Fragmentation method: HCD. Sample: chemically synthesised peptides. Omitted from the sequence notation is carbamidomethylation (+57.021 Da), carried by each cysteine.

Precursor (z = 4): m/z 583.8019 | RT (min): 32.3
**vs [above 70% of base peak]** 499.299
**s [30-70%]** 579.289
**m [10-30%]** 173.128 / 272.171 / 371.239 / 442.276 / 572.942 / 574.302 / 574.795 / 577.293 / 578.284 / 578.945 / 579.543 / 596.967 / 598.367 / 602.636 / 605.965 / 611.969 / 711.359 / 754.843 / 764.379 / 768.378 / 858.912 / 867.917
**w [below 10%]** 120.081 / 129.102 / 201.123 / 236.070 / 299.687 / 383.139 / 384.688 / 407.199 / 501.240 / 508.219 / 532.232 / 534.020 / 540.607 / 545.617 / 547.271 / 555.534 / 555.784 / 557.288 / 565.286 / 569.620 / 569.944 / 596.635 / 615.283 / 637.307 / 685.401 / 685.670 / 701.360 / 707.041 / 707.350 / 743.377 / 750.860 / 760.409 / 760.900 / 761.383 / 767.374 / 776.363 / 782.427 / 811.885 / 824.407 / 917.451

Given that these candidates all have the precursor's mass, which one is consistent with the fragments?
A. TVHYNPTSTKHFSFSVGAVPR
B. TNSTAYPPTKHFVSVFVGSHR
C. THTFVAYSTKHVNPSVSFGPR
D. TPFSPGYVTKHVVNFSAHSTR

Pick A, TVHYNPTSTKHFSFSVGAVPR.

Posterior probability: 99%
Assigned peaks:
499.299  y5
579.543  precursor-NH3 4+
867.917  b15 2+
442.276  y4
598.367  y6
711.359  y19 3+
578.945  b15 3+
272.171  y2
173.128  a2
611.969  b16 3+
371.239  y3
858.912  b15-H2O 2+
760.409  y14 2+
120.081  imm. F
201.123  b2
685.401  y7
615.283  b5
407.199  b7 2+
750.860  b13 2+
299.687  y6 2+
824.407  b14 2+
565.286  b10 2+
917.451  b16 2+
707.350  b12 2+
501.240  b4